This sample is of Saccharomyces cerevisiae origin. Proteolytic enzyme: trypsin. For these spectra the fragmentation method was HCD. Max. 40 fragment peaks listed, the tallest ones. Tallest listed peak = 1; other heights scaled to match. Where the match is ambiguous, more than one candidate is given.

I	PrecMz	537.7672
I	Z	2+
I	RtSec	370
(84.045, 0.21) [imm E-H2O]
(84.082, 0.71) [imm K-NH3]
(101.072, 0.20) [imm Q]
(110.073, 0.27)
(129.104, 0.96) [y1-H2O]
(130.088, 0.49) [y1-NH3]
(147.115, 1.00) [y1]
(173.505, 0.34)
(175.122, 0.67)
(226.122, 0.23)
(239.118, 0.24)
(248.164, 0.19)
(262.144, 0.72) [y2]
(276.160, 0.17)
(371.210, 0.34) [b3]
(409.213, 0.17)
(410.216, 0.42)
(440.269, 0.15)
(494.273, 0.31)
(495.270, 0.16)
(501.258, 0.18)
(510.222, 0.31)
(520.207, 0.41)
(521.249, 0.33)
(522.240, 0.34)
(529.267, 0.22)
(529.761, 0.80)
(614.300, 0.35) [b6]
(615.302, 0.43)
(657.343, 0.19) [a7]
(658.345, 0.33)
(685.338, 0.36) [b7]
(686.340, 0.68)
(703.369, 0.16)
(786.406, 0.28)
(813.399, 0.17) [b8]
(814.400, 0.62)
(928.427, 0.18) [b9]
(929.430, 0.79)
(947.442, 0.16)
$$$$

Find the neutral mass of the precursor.
Applying (m/z − 1.00728) × 2 yields 1073.520 Da.

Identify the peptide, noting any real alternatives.
  RVDEGGAQDK [99%]